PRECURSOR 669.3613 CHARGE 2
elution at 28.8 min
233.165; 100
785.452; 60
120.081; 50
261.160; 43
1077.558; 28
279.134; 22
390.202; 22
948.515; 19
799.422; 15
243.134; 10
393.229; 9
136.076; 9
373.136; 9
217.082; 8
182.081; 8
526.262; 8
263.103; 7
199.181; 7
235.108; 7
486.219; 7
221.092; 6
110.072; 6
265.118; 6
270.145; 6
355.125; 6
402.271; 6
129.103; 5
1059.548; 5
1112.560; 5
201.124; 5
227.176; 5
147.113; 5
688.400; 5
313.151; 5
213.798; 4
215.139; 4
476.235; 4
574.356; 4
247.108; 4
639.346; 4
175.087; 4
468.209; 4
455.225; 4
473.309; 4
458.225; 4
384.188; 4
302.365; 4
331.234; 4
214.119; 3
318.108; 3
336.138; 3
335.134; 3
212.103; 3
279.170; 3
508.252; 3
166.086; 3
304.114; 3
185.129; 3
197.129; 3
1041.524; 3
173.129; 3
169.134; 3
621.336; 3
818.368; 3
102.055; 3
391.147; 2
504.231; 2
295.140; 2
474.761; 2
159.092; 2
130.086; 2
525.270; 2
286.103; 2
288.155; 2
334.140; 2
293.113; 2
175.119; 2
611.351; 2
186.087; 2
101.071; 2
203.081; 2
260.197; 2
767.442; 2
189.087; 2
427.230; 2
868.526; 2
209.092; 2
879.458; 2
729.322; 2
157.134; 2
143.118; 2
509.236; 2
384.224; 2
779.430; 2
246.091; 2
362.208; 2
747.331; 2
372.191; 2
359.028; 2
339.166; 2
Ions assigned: 147.113 y1, 260.197 y2, 331.234 y3, 402.271 y4, 473.309 y5, 574.356 y6, 688.400 y7, 785.452 y8, 393.229 y8(2+), 948.515 y9, 474.761 y9(2+), 1077.558 y10, 261.160 b2, 390.202 b3, 129.103 y1-18, 130.086 y1-17, 279.170 y6-17(2+), 767.442 y8-18, 384.224 y8-18(2+), 1059.548 y10-18, 372.191 b3-18, 747.331 b6-17, 233.165 a2, 362.208 a3, 157.134 internal AL-28, 185.129 internal AL, 212.103 internal PN, 214.119 internal AAA, 215.139 internal IE-28, 243.134 internal IE, 265.118 internal EY-28, 293.113 internal EY, 295.140 internal PNT-18, 313.151 internal PNT, 384.188 internal PNTA, 455.225 internal PNTAA, 526.262 internal PNTAAA, 102.055 imm E, 120.081 imm F, 136.076 imm Y
Top candidate: FIEYPNTAAALK (confidence 99%)
Modified residues: none
Formula: C63H96N14O18
Intensity explained: 65%
Cleavages seen: 10 of 11
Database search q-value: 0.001
Neutral mass: 1336.708 Da

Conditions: In terms of species, the sample is from Legionella pneumophila. Cleavage enzyme: trypsin. Fragmentation was carried out by HCD, with Q Exactive as the instrument.